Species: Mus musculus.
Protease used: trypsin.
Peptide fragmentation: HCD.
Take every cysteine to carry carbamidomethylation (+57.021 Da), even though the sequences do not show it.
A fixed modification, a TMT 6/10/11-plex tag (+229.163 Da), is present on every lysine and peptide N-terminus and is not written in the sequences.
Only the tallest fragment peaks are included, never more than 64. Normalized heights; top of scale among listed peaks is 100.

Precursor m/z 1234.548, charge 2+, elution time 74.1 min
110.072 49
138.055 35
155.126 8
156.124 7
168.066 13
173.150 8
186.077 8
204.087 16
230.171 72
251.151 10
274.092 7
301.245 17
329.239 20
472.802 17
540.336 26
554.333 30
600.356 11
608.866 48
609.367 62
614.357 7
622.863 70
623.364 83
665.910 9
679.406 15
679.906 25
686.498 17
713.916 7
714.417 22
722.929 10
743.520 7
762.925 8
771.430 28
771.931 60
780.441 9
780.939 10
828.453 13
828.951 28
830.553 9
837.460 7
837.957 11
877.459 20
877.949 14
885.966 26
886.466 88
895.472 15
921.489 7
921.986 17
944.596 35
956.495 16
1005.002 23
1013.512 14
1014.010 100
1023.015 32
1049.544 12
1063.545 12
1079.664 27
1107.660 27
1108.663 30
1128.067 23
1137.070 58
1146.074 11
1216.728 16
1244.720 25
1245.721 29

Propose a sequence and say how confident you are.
{"VKGSNYHLS(+79.97)DNDAS(+79.97)DVE": "very strong"}

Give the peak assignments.
329.239 → b1
686.498 → b2
743.520 → b3
830.553 → b4
944.596 → b5
1107.660 → b6
1244.720 → b7
679.406 → b8²⁺
713.916 → b9-H3PO4²⁺
771.430 → b10-H3PO4²⁺
828.453 → b11-H3PO4²⁺
885.966 → b12-H3PO4²⁺
921.489 → b13-H3PO4²⁺
301.245 → a1
1079.664 → a6
1216.728 → a7
110.072 → imm. H
230.171 → cleaved tag
1108.663 → b6 iso1
1245.721 → b7 iso1

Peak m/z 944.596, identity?
Identity of m/z 944.596: b5 - the first 5 residues (VKGSN), charge 1+.

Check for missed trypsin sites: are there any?
Total missed: 1 (after K2).

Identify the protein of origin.
Proton myo-inositol cotransporter (Slc2a13, Q3UHK1), residues 621 to 637.